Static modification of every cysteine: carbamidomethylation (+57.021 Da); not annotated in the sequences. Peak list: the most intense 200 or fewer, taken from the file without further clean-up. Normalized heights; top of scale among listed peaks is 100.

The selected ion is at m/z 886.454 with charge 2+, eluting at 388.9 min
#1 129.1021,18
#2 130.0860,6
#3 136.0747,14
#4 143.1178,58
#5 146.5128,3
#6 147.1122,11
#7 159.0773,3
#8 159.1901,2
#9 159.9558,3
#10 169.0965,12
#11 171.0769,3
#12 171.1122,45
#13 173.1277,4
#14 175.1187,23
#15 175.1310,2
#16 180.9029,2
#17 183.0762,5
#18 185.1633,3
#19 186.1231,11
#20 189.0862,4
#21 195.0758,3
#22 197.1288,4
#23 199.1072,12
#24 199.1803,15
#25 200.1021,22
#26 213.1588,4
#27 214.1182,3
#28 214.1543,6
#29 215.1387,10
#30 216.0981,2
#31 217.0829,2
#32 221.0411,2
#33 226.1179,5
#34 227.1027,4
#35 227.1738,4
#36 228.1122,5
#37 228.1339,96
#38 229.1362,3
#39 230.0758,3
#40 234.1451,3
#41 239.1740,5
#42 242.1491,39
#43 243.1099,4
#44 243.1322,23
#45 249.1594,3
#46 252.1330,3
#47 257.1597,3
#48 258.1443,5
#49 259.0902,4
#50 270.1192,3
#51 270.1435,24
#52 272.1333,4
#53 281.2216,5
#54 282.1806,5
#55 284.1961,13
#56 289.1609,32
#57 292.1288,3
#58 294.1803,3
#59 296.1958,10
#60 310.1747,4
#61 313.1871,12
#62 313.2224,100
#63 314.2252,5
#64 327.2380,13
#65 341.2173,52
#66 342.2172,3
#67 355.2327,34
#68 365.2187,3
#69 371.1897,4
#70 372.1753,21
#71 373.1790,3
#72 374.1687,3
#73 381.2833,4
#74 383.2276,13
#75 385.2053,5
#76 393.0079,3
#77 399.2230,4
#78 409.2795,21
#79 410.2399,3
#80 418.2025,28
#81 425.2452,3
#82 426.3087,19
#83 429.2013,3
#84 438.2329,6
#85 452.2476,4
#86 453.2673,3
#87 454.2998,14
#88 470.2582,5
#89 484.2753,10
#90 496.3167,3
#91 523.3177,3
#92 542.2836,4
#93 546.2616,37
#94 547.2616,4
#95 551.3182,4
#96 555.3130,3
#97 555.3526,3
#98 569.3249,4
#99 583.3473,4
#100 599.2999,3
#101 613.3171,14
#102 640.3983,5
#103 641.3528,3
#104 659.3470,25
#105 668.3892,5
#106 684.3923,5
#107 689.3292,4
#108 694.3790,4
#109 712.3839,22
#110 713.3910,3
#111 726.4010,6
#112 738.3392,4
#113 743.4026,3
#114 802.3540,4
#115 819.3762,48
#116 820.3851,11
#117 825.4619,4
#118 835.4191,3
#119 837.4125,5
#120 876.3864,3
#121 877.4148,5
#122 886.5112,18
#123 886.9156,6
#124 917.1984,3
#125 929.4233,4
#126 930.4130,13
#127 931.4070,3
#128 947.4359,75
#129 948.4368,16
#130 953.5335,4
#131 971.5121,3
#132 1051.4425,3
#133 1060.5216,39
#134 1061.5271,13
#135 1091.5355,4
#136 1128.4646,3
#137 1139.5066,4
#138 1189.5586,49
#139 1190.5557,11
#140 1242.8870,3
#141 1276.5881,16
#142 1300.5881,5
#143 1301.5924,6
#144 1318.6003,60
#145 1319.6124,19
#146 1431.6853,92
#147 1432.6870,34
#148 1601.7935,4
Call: VAGILEEIQCLQENR (99%)
Modifications: only the fixed ones; Formula: C74H126N22O26S; Calculated mass: 1770.8934 Da; Intensity explained: 71%; Order taken from the database: V1-A2
Fragment ions: y1 +R at 175.1187 | y2 +N at 289.1609 | y3 +E at 418.2025 | y4 +Q at 546.2616 | y5 +L at 659.3470 | y6 +C at 819.3762 | y7 +Q at 947.4359 | y8 +I at 1060.5216 | y9 +E at 1189.5586 | y10 +E at 1318.6003 | y11 +L at 1431.6853 | y13 +GI at 1601.7935 | b2 +VA at 171.1122 | b3 +G at 228.1339 | b4 +I at 341.2173 | b5 +L at 454.2998 | b6 +E at 583.3473 | b7 +E at 712.3839 | b8 +I at 825.4619 | b9 +Q at 953.5335 | y2-NH3 at 272.1333 | y6-NH3 at 802.3540 | y7-H2O at 929.4233 | y7-NH3 at 930.4130 | y10-H2O at 1300.5881 | b7-H2O at 694.3790 | a2 at 143.1178 | a4 at 313.2224 | a5 at 426.3087 | a6 at 555.3526 | a7 at 684.3923 | int IL-CO at 199.1803 | int IQ-CO at 214.1543 | int LE-CO at 215.1387 | int IL at 227.1738 | int IQ at 242.1491 | int LE at 243.1322 | int EE at 259.0902 | int GIL at 284.1961 | int AGIL at 355.2327 | int EIQ at 371.1897 | int LEE at 372.1753 | b3 13C at 229.1362 | a4 13C at 314.2252 | b4 13C at 342.2172 | int LEE 13C at 373.1790 | y4 13C at 547.2616 | b7 13C at 713.3910 | y6 13C at 820.3851 | y7 13C at 948.4368 | y8 13C at 1061.5271 | y9 13C at 1190.5557 | y10-H2O 13C at 1301.5924 | y10 13C at 1319.6124 | y11 13C at 1432.6870

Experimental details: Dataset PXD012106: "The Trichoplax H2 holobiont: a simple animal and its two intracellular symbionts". The sample was sourced from Trichoplax sp. H2. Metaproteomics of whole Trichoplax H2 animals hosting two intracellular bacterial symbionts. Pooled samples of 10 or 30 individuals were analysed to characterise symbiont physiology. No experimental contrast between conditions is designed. Conditions of this sample: material: whole animals. The peptides come from proteins digested with trypsin. Note that the data were acquired on Q Exactive with HCD fragmentation.